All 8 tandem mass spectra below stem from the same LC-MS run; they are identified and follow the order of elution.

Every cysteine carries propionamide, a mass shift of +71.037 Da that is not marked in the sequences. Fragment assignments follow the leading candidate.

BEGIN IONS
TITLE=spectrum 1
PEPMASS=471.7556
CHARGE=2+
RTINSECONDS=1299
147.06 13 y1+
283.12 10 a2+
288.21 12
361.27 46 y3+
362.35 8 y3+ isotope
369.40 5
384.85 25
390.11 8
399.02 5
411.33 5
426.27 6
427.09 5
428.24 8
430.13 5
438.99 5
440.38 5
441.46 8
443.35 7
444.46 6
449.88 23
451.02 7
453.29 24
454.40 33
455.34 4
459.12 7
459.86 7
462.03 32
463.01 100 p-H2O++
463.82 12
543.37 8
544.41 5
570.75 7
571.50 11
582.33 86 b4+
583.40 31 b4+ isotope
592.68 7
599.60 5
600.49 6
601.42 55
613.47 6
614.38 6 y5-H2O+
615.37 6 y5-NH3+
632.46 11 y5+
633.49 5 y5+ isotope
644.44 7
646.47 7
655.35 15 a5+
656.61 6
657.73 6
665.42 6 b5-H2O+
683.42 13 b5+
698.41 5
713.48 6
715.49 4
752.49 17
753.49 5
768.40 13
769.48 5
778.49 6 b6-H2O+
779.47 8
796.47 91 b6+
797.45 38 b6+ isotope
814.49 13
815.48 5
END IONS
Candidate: YFRDTLK 0.90
Mass error: -0.4 ppm

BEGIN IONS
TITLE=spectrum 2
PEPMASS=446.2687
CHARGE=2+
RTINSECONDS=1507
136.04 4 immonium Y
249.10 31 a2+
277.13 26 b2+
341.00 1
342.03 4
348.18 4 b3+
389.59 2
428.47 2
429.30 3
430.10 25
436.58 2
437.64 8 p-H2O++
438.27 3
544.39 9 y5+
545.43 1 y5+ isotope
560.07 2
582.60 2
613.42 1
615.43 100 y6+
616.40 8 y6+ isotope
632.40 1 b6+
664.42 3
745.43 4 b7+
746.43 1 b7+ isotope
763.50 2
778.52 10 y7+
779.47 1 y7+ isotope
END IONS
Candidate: IYAGQVIK 0.99
Mass error: +0.3 ppm

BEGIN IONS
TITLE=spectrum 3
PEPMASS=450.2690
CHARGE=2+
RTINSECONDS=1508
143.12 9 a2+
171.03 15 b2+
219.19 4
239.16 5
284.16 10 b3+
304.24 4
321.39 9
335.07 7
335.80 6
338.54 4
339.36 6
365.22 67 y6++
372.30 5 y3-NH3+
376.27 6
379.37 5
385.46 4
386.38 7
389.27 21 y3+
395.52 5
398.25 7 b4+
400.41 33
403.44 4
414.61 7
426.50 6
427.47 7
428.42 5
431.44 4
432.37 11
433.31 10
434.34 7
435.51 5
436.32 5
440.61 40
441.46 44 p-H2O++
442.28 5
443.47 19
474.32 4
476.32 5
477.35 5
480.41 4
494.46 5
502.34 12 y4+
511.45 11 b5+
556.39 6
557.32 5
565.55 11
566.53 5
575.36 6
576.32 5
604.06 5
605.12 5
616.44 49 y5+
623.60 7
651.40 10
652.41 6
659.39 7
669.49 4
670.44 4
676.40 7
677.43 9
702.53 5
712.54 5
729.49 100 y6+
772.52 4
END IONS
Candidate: AVINLNQK 0.95
Mass error: -0.2 ppm

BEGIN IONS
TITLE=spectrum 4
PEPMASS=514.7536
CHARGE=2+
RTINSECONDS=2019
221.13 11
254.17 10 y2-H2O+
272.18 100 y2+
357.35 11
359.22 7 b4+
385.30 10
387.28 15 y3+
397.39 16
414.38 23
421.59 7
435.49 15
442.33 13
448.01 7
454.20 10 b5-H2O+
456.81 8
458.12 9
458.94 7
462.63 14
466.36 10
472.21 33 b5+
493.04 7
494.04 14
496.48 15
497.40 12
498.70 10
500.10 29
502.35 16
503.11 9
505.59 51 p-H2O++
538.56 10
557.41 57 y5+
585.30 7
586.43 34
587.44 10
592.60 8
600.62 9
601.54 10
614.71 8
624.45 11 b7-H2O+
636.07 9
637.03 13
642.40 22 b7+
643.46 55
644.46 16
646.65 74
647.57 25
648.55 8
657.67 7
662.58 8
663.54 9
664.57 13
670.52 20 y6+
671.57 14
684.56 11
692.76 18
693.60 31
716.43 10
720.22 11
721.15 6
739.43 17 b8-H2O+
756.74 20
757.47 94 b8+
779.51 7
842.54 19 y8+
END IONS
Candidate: GEGDLGLDPR 0.99
Mass error: -0.8 ppm

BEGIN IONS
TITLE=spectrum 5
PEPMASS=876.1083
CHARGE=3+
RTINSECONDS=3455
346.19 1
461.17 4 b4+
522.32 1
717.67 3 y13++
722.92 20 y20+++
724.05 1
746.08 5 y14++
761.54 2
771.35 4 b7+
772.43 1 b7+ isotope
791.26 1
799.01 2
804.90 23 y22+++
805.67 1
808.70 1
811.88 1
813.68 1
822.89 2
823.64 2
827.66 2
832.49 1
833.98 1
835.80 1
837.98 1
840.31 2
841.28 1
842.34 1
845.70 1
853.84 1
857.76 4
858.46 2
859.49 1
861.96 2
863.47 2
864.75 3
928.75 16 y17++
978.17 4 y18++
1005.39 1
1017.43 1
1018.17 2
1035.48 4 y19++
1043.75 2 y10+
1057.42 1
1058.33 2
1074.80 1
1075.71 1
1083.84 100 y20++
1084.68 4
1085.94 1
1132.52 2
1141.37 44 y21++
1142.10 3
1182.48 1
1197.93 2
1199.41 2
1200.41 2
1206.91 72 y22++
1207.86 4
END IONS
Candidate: DVMDPNVTTYGFDKPTSTIIVNAK 0.99
Mass error: +1.3 ppm

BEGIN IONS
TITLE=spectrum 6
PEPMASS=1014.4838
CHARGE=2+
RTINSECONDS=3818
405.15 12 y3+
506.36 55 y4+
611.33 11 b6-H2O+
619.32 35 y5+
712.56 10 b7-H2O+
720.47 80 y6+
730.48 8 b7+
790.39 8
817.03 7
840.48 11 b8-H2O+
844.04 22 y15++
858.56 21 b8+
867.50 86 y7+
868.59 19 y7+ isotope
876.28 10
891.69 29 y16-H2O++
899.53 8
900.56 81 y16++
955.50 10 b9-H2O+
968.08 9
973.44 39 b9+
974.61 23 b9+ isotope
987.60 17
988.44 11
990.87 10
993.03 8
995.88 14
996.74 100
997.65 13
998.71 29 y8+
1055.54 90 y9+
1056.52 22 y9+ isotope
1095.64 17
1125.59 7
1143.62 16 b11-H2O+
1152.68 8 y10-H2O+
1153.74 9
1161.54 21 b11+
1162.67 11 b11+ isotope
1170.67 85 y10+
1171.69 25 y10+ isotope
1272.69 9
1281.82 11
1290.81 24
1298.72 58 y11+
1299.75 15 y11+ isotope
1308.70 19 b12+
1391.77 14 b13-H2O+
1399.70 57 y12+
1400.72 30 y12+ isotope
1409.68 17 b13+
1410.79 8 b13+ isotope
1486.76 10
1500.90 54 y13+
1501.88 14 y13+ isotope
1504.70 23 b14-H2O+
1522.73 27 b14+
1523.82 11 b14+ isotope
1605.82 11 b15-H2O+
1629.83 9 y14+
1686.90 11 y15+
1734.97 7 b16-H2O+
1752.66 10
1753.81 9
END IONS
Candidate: IDIGETTQDGMFTLTETR 0.99
Mass error: +0.6 ppm

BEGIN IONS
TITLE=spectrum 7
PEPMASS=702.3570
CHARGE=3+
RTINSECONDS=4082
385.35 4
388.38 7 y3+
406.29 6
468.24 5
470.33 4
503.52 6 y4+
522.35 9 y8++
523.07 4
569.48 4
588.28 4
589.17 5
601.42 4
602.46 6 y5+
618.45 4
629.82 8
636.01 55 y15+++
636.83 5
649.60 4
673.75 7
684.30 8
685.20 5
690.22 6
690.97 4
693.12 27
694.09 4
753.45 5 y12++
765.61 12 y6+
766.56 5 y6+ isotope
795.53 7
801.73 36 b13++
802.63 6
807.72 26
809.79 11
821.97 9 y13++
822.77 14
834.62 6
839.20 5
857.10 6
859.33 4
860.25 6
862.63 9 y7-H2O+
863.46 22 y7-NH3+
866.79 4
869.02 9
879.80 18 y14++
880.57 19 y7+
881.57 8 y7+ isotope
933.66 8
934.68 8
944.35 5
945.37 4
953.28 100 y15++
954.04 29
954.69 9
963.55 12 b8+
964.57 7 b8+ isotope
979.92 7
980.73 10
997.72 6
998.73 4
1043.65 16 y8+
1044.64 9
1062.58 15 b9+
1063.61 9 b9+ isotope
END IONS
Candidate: SIFDHSYLVYDYVDKIK 0.99
Mass error: -1.2 ppm

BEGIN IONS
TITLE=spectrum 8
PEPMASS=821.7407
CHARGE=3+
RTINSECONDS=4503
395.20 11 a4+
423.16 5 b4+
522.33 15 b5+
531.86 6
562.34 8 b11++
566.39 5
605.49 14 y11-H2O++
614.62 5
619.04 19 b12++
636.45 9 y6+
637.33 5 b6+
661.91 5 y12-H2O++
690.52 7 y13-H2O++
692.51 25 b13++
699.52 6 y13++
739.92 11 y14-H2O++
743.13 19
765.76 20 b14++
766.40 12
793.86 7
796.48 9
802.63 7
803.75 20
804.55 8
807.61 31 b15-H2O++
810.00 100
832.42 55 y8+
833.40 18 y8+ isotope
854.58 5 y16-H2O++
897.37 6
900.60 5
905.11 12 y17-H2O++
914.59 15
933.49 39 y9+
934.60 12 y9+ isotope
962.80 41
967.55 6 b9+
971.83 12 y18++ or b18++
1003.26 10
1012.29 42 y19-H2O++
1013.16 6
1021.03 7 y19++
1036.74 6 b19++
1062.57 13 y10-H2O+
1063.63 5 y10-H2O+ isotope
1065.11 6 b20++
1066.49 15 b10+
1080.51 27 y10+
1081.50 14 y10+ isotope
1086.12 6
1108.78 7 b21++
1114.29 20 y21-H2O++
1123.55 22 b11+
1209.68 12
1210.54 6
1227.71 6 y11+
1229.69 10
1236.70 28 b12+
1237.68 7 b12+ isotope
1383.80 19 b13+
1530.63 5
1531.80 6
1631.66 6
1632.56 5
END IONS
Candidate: FAGFVDTTQVGLFFTPVDEGSTK 0.99
Mass error: -0.1 ppm

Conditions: Experimental condition: run type: fraction series; organism: Methanosaeta and Candidatus Velamenicoccus archaeovorus (enrichment culture); material: cells; medium: methanogenic medium with limonene as carbon source; extract: 10 000 S pellet (10kS cells); fraction: gel slice 10. The digest was prepared with trypsin. The instrument in this experiment was LTQ Orbitrap Velos; ions were fragmented by CID. Fragment m/z values are accurate only to about 0.5.